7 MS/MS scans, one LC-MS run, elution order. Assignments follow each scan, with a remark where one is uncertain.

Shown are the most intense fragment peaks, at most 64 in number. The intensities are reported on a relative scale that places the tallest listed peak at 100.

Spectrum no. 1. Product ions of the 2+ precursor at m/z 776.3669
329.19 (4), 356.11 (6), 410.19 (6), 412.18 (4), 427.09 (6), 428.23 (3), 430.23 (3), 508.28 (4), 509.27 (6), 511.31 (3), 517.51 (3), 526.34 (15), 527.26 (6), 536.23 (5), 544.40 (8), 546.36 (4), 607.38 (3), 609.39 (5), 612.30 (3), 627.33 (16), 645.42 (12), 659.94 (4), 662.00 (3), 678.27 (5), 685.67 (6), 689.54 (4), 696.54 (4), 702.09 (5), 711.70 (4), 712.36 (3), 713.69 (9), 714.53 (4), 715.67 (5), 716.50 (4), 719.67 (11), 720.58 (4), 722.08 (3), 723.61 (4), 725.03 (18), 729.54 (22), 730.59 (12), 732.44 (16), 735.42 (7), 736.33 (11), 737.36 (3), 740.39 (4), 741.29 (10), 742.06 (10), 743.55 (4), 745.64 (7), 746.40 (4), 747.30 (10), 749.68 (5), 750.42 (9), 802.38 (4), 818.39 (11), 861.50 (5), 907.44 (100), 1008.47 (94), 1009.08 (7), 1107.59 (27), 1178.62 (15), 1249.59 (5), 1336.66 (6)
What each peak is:
907.44  y9
1008.47  y10
1107.59  y11
1178.62  y12
1249.59  y13
1336.66  y14
544.40  b6
645.42  b7
430.23  y4-H2O
356.11  b4-H2O
526.34  b6-H2O
627.33  b7-H2O
Peptide call: SQSAAVTPSSSTS[Formyl]SAR
Probability: 0.25
Also possible: SQSAAVTPSSSTSS[Formyl]AR (prob. 0.25); SQSAAVTPSS[Formyl]STSSAR (prob. 0.15); SQSAAVTPSSS[Formyl]TSSAR (prob. 0.15); anything else (prob. 0.20)

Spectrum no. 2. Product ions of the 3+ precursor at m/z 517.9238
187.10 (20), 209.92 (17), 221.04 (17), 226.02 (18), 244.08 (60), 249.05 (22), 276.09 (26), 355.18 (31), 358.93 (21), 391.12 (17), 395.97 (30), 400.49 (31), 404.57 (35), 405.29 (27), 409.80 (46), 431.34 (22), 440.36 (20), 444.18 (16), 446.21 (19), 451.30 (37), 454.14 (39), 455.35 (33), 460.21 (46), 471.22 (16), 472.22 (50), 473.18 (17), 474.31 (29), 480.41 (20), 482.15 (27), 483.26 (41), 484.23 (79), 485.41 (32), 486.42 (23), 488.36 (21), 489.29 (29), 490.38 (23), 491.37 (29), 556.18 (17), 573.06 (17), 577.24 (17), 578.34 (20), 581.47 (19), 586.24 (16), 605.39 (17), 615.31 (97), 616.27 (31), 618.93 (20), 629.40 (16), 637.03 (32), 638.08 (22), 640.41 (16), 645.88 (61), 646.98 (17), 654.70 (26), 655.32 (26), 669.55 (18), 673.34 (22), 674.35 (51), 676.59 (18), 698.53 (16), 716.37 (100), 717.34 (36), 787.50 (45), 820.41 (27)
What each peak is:
244.08  y2
615.31  y5
716.37  y6
358.93  y6++
440.36  y7++
698.53  y12++
586.24  b5
673.34  b6
654.70  b11++
616.27  y5 M+1
717.34  y6 M+1
Peptide call: K[Formyl]KDEGSYTLEEPK
Probability: 0.50
Also possible: [Formyl]-KKDEGSYTLEEPK (prob. 0.15); KK[Formyl]DEGSYTLEEPK (prob. 0.15); KKDEGS[Formyl]YTLEEPK (prob. 0.05)

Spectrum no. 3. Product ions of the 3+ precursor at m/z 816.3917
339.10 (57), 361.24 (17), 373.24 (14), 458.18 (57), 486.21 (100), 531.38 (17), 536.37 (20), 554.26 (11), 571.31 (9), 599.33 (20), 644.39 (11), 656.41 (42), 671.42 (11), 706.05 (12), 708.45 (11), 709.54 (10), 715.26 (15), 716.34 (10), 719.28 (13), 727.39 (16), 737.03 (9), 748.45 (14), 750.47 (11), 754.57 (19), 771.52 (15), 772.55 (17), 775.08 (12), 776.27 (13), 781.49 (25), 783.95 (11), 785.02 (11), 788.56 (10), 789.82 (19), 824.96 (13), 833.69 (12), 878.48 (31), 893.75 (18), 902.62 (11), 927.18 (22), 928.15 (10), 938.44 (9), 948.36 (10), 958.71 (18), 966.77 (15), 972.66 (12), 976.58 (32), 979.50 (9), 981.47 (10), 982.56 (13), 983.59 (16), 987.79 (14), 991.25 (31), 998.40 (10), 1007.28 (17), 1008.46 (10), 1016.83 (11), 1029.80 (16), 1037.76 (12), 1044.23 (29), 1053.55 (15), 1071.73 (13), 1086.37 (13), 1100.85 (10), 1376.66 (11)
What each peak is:
361.24  y3
531.38  y5
644.39  y6
715.26  y7
1071.73  y11
536.37  y11++
750.47  y15++
373.24  b3
948.36  b8
1376.66  b12
902.62  b17++
1044.23  b20++
Peptide call: C[Carbamidomethyl]LVVC[Carbamidomethyl]DSNPTS[Formyl]DPTGTALGISVR
Probability: 0.25
Also possible: C[Carbamidomethyl]LVVC[Carbamidomethyl]DSNPT[Formyl]SDPTGTALGISVR (prob. 0.10); anything else (prob. 0.65)

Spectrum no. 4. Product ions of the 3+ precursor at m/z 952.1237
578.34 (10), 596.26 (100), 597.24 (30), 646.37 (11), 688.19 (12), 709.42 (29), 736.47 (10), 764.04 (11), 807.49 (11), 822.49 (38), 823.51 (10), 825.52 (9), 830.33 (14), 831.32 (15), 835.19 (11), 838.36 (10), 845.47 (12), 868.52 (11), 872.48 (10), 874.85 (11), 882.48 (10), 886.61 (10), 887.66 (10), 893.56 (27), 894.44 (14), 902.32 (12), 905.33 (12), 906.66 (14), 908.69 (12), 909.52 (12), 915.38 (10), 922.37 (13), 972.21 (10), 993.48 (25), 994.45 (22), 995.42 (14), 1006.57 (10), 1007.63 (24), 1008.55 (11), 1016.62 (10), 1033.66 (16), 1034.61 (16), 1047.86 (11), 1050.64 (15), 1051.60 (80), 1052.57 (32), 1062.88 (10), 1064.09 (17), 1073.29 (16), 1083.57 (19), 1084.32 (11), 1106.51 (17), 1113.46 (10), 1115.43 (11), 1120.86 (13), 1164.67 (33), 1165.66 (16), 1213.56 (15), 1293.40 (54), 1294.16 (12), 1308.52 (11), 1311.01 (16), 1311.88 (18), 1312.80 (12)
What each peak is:
596.26  y5
709.42  y6
822.49  y7
893.56  y8
1051.60  y10
1164.67  y11
1083.57  y20++
1293.40  y23++
688.19  b5
830.33  b7
993.48  b8
1106.51  b9
1308.52  b11
736.47  b12++
845.47  b14++
1016.62  b18++
1073.29  b19++
578.34  y5-H2O
823.51  y7 M+1
894.44  y8 M+1
1052.57  y10 M+1
1165.66  y11 M+1
Peptide call: MHC[Carbamidomethyl]C[Carbamidomethyl]VAAYISDYAFLGTALLPHQSK isolated at M+1
Probability: 0.99
Also possible: n/a
Chemical formula: C127H193N33O36S3
Monoisotopic mass: 2852.3448 Da
Matched intensity: 52%
Order not fixed by the main ion series: M1-H2, C3-V5, S10-D11, A13-F14, G16-T17, P21-K25

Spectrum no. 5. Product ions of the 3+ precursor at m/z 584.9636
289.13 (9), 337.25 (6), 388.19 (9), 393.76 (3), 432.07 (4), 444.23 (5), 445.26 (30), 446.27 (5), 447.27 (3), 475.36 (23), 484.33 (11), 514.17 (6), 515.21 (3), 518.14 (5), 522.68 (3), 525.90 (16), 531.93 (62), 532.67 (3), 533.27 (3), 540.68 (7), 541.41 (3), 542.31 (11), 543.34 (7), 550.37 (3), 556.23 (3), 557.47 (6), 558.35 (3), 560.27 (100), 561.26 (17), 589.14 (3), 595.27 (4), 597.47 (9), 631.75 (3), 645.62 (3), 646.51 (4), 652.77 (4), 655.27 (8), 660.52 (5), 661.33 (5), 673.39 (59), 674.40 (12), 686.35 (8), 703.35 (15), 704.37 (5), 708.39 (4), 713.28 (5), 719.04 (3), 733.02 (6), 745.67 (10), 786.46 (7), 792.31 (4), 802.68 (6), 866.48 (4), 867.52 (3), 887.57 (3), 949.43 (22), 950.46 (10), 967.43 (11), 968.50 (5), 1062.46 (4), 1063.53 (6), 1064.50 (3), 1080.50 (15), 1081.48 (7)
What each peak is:
289.13  y2
388.19  y3
445.26  y4
560.27  y5
673.39  y6
786.46  y7
393.76  y7++
887.57  y8
444.23  y8++
525.90  y9++
661.33  y12++
432.07  b3
533.27  b4
703.35  b6
866.48  b7
967.43  b8
484.33  b8++
1080.50  b9
597.47  b10++
542.31  y5-H2O
686.35  b6-NH3
949.43  b8-H2O
475.36  b8-H2O++
1062.46  b9-H2O
1063.53  b9-NH3
531.93  b9-H2O++
446.27  y4 M+1
561.26  y5 M+1
674.40  y6 M+1
704.37  b6 M+1
867.52  b7 M+1
950.46  b8-H2O M+1
968.50  b8 M+1
1064.50  b9-NH3 M+1
1081.48  b9 M+1
Peptide call: MNWTGLYTLLS[Formyl]GVNR
Probability: 0.90
Also possible: n/a
Chemical formula: C78H121N21O23S
Monoisotopic mass: 1751.8665 Da
Matched intensity: 80%
Taxon: Mus musculus
Order not fixed by the main ion series: M1-W3, G5-L6, N14-R15

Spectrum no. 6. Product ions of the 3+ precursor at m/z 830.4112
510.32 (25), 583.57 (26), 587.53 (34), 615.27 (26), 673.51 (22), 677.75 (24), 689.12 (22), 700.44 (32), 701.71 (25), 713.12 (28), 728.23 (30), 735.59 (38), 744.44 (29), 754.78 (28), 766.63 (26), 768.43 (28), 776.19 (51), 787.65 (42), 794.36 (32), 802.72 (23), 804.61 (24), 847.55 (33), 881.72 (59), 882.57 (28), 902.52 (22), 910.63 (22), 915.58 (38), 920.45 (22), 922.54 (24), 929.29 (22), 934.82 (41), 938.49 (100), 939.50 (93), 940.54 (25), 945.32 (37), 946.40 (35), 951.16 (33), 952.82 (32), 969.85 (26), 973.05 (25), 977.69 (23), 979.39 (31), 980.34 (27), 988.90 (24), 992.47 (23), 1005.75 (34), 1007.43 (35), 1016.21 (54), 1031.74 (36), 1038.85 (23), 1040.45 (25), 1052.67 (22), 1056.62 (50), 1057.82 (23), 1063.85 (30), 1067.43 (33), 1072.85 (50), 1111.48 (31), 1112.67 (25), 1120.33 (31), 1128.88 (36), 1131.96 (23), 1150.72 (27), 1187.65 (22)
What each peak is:
768.43  y6
934.82  y16++
1016.21  y17++
1072.85  y18++
1128.88  y19++
1111.48  b9
776.19  b13++
804.61  b14++
992.47  b17++
1112.67  b9 M+1
Peptide call: TMIIYFDQVLVNIGNN[Deamidated]FDSER
Probability: 0.70
Also possible: TMIIYFDQVLVNIGN[Deamidated]NFDSER (prob. 0.15)

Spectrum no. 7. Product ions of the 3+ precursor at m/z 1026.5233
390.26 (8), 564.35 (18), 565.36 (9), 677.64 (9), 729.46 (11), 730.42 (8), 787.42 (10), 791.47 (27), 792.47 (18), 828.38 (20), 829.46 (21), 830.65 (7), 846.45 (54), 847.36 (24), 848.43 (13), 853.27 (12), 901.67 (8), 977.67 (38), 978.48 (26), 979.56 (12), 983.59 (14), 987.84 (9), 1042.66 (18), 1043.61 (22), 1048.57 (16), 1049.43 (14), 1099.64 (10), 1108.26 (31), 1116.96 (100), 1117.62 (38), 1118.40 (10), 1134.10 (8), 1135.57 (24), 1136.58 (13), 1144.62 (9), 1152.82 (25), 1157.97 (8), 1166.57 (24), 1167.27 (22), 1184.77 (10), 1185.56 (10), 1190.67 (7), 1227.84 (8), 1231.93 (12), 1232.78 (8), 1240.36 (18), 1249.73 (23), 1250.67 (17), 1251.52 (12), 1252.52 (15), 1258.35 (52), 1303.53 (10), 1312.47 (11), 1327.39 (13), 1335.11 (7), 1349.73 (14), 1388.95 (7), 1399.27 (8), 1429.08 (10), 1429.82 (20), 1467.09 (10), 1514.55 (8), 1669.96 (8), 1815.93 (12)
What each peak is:
390.26  y4
564.35  y5
791.47  y7
977.67  y8
1048.57  y9
1135.57  y10
1249.73  y11
853.27  y15++
1116.96  y20++
1166.57  y21++
846.45  b8
1042.66  b10
1117.62  y10-H2O
729.46  b7-H2O
829.46  b8-NH3
565.36  y5 M+1
830.65  b8-NH3 M+1
847.36  b8 M+1
978.48  y8 M+1
1136.58  y10 M+1
1250.67  y11 M+1
Peptide call: EVVQGSFVPVPSFWGLVNSAWNLC[Propionamide]SVGK
Probability: 0.40
Also possible: anything else (prob. 0.60)

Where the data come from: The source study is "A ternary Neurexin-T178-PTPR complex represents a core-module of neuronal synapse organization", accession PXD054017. Species in the dataset: Mus musculus and Rattus norvegicus. Conditions of this sample: material: brain membrane fraction; treatment: affinity purification with anti-NRX1-3; method: Orbitrap Elite, CID top10. Enzyme used for proteolysis: trypsin. Fragmented by CID. Low-resolution MS/MS; allow 0.5 m/z on fragment masses.